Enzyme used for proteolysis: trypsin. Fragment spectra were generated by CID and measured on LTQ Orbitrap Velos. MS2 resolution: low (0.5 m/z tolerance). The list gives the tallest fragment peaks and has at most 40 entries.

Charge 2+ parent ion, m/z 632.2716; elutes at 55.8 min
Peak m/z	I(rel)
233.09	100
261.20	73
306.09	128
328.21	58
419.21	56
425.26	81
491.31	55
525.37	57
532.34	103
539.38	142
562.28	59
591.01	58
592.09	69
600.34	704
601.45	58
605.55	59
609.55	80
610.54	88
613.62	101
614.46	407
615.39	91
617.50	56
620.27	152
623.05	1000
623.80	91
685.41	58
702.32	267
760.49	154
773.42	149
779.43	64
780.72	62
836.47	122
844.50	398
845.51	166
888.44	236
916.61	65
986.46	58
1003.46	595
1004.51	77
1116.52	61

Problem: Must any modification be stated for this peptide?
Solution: Modified: yes (oxidation on M1).

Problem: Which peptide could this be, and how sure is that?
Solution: M[Oxidation]LDDAYNFMK - 99%

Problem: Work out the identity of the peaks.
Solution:
- 425.26: y3
- 539.38: y4
- 702.32: y5
- 773.42: y6
- 888.44: y7
- 1003.46: y8
- 1116.52: y9
- 491.31: b4
- 562.28: b5
- 685.41: y5-NH3
- 233.09: a2
- 623.05: p-H2O^2+
- 1004.51: y8 isotope

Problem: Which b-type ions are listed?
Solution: b4 and b5.

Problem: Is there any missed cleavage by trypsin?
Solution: No missed cleavages.